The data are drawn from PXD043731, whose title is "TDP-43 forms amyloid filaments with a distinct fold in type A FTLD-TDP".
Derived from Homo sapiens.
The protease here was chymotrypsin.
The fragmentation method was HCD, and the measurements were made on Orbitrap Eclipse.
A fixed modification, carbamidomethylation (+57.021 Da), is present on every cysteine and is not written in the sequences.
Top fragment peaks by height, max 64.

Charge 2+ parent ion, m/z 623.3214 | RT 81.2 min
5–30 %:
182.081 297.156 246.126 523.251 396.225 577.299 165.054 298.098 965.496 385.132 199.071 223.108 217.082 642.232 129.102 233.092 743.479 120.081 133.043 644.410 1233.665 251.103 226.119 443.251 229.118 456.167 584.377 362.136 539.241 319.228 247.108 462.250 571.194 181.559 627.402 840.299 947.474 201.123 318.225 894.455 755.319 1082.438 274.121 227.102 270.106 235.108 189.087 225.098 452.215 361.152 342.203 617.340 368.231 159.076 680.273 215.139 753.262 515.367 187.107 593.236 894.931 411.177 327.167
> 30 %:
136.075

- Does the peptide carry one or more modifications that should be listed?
  No reportable modification.

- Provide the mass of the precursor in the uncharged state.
  1244.628 Da, which is the difference m/z − 1.00728 multiplied by 2.

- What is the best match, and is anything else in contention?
  LDLTPEPGAAVY
Assignment confidence: 0.99
Lower-ranked matches: none close

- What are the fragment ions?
  136.075 is immonium Y; 182.081 is y1; 201.123 is a2; 226.119 is int. PGA; 229.118 is b2; 297.156 is int. PGAA; 342.203 is b3; 396.225 is int. PGAAV; 443.251 is b4; 452.215 is int. PEPGA; 523.251 is int. PEPGAA; 577.299 is y6; 894.455 is b9; 965.496 is b10

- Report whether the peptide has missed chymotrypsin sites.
  n = 2; after L1 and L3.

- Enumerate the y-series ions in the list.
  y1 and y6.

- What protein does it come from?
  PH and SEC7 domain-containing protein 1 (PSD, A5PKW4), residues 747 to 758.